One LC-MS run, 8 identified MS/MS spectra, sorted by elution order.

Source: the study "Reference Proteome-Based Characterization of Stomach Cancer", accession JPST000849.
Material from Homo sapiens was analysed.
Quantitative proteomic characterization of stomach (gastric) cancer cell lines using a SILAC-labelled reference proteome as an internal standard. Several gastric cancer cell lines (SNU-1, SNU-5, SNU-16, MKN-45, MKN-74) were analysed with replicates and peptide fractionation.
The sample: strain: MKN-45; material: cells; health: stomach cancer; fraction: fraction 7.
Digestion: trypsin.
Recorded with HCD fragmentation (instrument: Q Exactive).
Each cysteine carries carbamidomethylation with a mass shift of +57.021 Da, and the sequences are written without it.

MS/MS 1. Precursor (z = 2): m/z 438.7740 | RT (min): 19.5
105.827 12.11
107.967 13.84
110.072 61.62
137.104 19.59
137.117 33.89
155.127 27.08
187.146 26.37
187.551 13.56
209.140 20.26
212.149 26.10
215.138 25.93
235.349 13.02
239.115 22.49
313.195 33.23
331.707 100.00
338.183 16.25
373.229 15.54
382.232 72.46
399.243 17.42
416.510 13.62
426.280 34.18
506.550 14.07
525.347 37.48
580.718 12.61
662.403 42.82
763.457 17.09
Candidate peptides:
- LTHVLTGK[Label:13C(6)15N(2)] (confidence 0.99)
Bonds covered: 7 of 7
Neutral mass: 875.533 Da
What each peak is:
y1	155.127
y2	212.149
y3	313.195
y4	426.280
y5	525.347
y6	662.403
y6(2+)	331.707
y7	763.457
y7(2+)	382.232
b2	215.138
y1-H2O	137.117
y7-H2O(2+)	373.229
a2	187.146
internal TH	239.115
internal THV	338.183
immonium H	110.072

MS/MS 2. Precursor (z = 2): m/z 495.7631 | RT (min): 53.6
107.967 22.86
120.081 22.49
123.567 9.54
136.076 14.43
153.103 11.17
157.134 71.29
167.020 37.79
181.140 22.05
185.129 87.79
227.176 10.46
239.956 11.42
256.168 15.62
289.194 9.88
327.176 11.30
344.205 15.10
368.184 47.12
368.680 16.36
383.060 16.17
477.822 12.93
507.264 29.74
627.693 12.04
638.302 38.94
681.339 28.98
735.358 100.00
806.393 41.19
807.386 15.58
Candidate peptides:
- ALAPMYYR[Label:13C(6)] (confidence 0.99)
Bonds covered: 6 of 7
Neutral mass: 989.512 Da
What each peak is:
y1	181.140
y2	344.205
y3	507.264
y4	638.302
y5	735.358
y5(2+)	368.184
y6	806.393
b2	185.129
b3	256.168
y2-NH3	327.176
a2	157.134
immonium Y	136.076

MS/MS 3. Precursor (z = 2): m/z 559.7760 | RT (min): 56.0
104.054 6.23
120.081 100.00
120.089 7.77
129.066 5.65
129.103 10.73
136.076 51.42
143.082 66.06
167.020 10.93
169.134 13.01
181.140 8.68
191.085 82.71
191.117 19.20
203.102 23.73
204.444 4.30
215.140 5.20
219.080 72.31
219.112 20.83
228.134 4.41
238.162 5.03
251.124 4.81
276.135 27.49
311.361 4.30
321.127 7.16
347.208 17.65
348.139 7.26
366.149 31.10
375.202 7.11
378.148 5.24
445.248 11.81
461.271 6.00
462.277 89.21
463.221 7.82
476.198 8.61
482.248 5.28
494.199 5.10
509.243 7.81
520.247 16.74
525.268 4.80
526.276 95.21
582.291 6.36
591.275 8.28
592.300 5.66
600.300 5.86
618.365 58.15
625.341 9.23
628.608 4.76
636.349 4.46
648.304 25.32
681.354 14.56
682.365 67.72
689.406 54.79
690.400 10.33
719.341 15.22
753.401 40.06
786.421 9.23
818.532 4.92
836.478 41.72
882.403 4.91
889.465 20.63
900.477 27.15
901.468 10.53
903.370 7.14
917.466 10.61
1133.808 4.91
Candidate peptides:
- SMFAGVPTM[Oxidation]R[Label:13C(6)] (confidence 0.99)
Bonds covered: 6 of 9
Neutral mass: 1117.537 Da
What each peak is:
y1	181.140
y4	526.276
y5	625.341
y6	682.365
y7	753.401
y8	900.477
b2	219.080
b3	366.149
b5	494.199
y4-CH4SO	462.277
y4-NH3	509.243
y6-CH4SO	618.365
y7-CH4SO	689.406
y8-CH4SO	836.478
b3-H2O	348.139
b5-H2O	476.198
a2	191.085
internal AG	129.066
internal FA-CO	191.117
internal FA	219.112
internal AGV	228.134
internal FAG	276.135
internal FAGV	375.202
immonium M	104.054
immonium F	120.081

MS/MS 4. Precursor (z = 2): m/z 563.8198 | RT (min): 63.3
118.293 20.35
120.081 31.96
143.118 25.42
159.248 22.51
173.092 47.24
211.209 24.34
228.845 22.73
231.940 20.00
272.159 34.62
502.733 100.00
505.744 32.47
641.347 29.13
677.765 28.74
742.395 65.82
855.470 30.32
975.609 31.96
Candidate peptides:
- TAVLTAFANGR[Label:13C(6)] (confidence 0.90)
Bonds covered: 4 of 10
Neutral mass: 1125.625 Da
What each peak is:
y6	641.347
y7	742.395
y8	855.470
b2	173.092
b3	272.159
immonium F	120.081

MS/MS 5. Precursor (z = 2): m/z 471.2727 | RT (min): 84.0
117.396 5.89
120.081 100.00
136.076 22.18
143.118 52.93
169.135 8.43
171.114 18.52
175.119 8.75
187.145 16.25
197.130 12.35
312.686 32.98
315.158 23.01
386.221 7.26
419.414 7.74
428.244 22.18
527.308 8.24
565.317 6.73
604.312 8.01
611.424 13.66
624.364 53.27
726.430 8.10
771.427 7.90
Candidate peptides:
- GIFPVLCK[Label:13C(6)15N(2)] (confidence 0.99)
Bonds covered: 5 of 7
Neutral mass: 940.531 Da
What each peak is:
y2	315.158
y3	428.244
y4	527.308
y5	624.364
y5(2+)	312.686
y6	771.427
y6(2+)	386.221
b2	171.114
a2	143.118
internal PV-CO	169.135
internal PV	197.130
immonium F	120.081

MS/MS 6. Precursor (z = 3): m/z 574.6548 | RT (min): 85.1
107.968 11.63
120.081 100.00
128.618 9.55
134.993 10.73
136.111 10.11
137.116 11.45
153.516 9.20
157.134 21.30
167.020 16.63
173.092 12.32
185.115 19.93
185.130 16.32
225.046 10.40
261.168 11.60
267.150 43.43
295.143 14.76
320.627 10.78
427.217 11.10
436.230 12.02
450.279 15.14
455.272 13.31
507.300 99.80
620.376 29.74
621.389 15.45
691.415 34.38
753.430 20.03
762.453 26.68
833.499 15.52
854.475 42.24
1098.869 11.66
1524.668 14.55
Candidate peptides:
- IATTTASAATAAAIGATPR[Label:13C(6)] (confidence 0.90)
Bonds covered: 6 of 18
Neutral mass: 1720.943 Da
What each peak is:
y4	450.279
y5	507.300
y7	691.415
y8	762.453
y9	833.499
b2	185.130
y2-NH3	261.168
a2	157.134

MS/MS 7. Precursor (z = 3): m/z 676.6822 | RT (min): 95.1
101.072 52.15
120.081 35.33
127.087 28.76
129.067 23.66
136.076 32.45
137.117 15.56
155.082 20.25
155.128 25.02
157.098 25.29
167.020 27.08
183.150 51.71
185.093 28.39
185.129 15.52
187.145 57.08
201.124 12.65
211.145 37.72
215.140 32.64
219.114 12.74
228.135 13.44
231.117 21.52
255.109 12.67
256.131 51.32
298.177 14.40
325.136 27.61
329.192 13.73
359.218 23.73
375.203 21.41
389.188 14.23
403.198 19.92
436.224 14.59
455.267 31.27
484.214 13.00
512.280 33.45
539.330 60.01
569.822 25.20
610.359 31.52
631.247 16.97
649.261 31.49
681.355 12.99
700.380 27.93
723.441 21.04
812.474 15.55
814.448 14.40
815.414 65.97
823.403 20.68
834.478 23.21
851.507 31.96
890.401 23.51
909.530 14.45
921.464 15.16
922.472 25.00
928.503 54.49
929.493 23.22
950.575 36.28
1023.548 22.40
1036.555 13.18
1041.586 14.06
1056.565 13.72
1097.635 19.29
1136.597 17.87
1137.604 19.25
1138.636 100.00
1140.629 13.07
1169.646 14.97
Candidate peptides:
- AGGSASAM[Oxidation]LQPLLDNQVGFK[Label:13C(6)15N(2)] (confidence 0.90)
Bonds covered: 9 of 19
Neutral mass: 2027.025 Da
What each peak is:
y1	155.128
y3	359.218
y6	700.380
y7	815.414
y8	928.503
y9	1041.586
y10	1138.636
y10(2+)	569.822
b2	129.067
b8	649.261
b10	890.401
y1-H2O	137.117
b4-H2O	255.109
b7-H2O	484.214
b8-H2O	631.247
a2	101.072
internal M[Oxidation]LQ	389.188
internal PLLDNQ	681.355
immonium F	120.081

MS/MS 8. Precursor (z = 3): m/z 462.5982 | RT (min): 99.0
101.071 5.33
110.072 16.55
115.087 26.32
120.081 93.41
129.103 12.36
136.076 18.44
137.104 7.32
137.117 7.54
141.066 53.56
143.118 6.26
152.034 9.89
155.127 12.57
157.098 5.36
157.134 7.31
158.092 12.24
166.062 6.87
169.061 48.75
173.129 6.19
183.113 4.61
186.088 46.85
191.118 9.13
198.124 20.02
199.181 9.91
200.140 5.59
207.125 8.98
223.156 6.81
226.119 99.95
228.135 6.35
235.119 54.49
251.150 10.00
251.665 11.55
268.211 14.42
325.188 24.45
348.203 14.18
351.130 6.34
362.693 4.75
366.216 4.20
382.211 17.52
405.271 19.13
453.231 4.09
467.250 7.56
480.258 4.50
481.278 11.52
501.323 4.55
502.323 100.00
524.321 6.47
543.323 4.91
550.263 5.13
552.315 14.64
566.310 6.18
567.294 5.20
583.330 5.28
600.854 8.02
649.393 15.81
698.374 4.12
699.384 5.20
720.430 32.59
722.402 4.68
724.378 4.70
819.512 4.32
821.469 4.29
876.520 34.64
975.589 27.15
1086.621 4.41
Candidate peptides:
- ANPQVGVAFPHIK[Label:13C(6)15N(2)] (confidence 0.99)
Bonds covered: 10 of 12
Neutral mass: 1384.773 Da
What each peak is:
y1	155.127
y2	268.211
y3	405.271
y4	502.323
y4(2+)	251.665
y5	649.393
y6	720.430
y8	876.520
y9	975.589
y11(2+)	600.854
b2	186.088
b6	567.294
y1-H2O	137.117
y10-NH3	1086.621
b2-NH3	169.061
b6-NH3	550.263
a2	158.092
internal VG-CO	129.103
internal VG	157.098
internal PQ-CO	198.124
internal QV-CO	200.140
internal PH-CO	207.125
internal HI-CO	223.156
internal PQ	226.119
internal QV	228.135
internal PH	235.119
internal HI	251.150
internal PQV	325.188
internal PHI	348.203
internal PQVG	382.211
internal PQVGV	481.278
internal PQVGVA	552.315
immonium Q	101.071
immonium H	110.072
immonium F	120.081